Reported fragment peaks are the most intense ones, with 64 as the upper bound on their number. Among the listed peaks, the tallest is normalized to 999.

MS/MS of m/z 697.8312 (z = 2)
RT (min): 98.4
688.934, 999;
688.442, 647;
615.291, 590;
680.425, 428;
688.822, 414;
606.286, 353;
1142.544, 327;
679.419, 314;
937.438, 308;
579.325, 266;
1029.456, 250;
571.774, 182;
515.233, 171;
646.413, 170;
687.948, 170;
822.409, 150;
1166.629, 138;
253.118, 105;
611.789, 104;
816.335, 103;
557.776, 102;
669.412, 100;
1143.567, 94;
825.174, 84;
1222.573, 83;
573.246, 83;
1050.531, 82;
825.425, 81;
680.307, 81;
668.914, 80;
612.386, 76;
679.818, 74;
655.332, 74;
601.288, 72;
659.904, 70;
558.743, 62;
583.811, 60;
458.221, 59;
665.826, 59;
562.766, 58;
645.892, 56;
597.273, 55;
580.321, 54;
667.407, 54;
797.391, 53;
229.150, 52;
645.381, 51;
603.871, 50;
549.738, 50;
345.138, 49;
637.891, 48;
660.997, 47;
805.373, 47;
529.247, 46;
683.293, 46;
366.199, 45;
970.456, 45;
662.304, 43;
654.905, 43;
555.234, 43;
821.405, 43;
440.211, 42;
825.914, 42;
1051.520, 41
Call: ATGDLDQDGRISF, 99%
Molecular formula: C58H91N17O23 | Error: +0.3 ppm | Intensity explained: 45% | Source protein: Plastin-2 (LCP1, P13796) | Protein positions: 59-71 | Precursor neutral mass: 1393.648 Da
Assignments:
253.118  y2
366.199  y3
579.325  y5
822.409  y7
937.438  y8
1050.531  y9
1222.573  y11
611.789  y11 2+
662.304  y12 2+
345.138  b4
458.221  b5
573.246  b6
816.335  b8
1029.456  b10
515.233  b10 2+
1142.544  b11
571.774  b11 2+
615.291  b12 2+
805.373  y7-NH3
440.211  b5-H2O
555.234  b6-H2O
683.293  b7-H2O
562.766  b11-H2O 2+
606.286  b12-H2O 2+
688.822  p-H2O 2+

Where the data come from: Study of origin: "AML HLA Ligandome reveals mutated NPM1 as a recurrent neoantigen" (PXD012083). The specimen is from Homo sapiens. Sample conditions: material: peripheral blood mononuclear cells; clinical group: acute myeloid leukemia; extract: HLA-bound peptides (immunoprecipitation). The samples were not digested with a protease. Precursor fragmentation: CID.